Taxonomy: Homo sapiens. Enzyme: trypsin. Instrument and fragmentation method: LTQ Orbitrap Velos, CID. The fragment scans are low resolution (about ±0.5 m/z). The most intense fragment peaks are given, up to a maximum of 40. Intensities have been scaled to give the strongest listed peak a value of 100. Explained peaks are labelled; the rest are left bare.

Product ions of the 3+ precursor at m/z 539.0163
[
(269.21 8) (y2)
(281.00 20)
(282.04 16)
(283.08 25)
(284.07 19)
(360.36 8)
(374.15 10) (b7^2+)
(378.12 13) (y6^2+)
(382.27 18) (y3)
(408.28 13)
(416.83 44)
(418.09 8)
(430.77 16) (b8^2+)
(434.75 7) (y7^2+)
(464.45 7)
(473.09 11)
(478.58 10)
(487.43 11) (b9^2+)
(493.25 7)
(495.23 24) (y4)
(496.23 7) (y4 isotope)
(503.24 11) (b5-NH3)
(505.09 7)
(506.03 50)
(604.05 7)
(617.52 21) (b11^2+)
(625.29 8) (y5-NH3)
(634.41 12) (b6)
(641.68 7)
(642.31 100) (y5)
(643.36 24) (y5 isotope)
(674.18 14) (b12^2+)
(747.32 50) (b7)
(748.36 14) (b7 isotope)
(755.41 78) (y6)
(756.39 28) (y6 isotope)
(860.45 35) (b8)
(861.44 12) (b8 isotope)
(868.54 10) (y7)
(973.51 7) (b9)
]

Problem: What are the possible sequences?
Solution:
1. AK[Label:13C(6)15N(2)]VNVNLLIFLLNK[Label:13C(6)15N(2)] (prob. 0.99)

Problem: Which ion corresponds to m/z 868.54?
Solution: m/z 868.54, ion y7, the last 7 residues (LIFLLNK), charge 1+.

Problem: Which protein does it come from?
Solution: Ras GTPase-activating-like protein IQGAP1 (IQGAP1, P46940), residues 1639 to 1652 (not unique: other genes encoding it, 1).

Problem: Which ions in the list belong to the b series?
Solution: b6, b7, b8, b9, b11 and b12.